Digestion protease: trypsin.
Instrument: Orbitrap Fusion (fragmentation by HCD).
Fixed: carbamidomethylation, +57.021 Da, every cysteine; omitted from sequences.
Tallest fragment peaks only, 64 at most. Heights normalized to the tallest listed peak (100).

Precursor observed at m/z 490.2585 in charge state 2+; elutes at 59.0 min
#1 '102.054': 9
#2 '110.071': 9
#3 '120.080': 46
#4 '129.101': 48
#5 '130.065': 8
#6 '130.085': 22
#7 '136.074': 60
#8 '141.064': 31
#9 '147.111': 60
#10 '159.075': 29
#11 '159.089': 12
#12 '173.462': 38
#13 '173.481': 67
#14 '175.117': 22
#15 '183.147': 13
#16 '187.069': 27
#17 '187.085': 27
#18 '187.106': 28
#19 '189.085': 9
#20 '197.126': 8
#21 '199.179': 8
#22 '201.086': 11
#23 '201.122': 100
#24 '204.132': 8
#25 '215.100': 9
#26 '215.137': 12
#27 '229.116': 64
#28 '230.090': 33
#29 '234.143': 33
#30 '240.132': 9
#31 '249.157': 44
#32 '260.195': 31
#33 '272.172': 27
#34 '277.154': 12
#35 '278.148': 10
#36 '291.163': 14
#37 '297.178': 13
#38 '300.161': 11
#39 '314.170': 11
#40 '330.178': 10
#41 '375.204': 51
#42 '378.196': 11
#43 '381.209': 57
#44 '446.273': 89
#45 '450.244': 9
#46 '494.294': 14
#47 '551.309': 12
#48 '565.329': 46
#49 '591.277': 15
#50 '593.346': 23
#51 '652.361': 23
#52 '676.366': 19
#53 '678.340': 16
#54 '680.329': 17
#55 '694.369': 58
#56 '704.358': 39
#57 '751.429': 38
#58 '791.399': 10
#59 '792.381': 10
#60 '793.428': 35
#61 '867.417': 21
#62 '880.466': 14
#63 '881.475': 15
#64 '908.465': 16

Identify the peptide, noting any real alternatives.
ADVEAIFSK
Estimated probability: 99%

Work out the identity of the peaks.
- immonium E, 102.054
- immonium F, 120.080
- y1-H2O, 129.101
- y1-NH3, 130.085
- y1, 147.111
- a2, 159.075
- b2, 187.069
- y2, 234.143
- EAI internal, 314.170
- y3, 381.209
- y4, 494.294
- y5, 565.329
- y6-H2O, 676.366
- y6, 694.369
- y8, 908.465
Probably mixed in: VEVTFLSGK [z=2] - y2 204.132, b2 229.116, y3 291.163, y6 652.361, y7 751.429, y8 880.466